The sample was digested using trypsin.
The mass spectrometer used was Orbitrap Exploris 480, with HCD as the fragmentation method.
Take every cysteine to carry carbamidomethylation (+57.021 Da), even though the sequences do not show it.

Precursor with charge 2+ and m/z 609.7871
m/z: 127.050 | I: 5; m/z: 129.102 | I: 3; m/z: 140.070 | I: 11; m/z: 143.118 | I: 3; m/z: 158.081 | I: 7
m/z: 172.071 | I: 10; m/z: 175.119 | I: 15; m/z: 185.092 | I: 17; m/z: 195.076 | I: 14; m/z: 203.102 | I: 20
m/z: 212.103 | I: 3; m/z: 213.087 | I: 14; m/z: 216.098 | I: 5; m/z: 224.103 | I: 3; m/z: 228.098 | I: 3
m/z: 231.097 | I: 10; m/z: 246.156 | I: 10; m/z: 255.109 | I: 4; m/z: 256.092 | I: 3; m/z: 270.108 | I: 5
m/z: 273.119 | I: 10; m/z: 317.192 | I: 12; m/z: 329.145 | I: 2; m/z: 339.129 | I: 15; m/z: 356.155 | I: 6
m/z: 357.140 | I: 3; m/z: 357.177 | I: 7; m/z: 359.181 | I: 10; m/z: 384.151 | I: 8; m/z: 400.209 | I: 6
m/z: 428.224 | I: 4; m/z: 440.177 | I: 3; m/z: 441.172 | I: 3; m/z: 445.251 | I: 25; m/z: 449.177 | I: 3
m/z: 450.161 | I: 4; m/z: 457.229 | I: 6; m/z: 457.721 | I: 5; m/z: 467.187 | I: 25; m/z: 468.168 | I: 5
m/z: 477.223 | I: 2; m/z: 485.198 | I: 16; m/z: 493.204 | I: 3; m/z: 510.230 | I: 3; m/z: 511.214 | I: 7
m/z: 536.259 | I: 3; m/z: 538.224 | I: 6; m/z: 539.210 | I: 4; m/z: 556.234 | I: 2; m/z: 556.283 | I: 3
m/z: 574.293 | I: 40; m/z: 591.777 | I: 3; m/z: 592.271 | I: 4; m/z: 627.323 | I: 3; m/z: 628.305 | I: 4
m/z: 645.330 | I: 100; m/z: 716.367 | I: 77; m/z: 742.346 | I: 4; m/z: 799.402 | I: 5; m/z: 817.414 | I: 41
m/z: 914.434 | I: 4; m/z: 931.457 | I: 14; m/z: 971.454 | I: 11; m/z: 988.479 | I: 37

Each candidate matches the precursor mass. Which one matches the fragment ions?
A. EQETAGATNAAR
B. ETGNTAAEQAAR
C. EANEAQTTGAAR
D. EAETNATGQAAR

B (ETGNTAAEQAAR). The b and y ions that match come to 3 for A, 11 for B, 3 for C and 4 for D.

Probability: 99%
Peak identities: 172.071: internal GN, 175.119: y1, 203.102: a2, 213.087: b2-H2O, 216.098: internal NT, 231.097: b2, 246.156: y2, 255.109: internal TGN-H2O, 270.108: b3-H2O, 273.119: internal TGN, 317.192: y3, 329.145: internal AEQ, 384.151: b4-H2O, 400.209: y8-H2O(2+), 428.224: y4-NH3, 445.251: y4, 457.229: y9-H2O(2+), 457.721: y9-NH3(2+), 485.198: b5-H2O, 536.259: y11-H2O(2+), 556.234: b6-H2O, 556.283: y5-H2O, 574.293: y5, 627.323: y6-H2O, 628.305: y6-NH3, 645.330: y6, 716.367: y7, 799.402: y8-H2O, 817.414: y8, 914.434: y9-NH3, 931.457: y9, 971.454: y10-NH3, 988.479: y10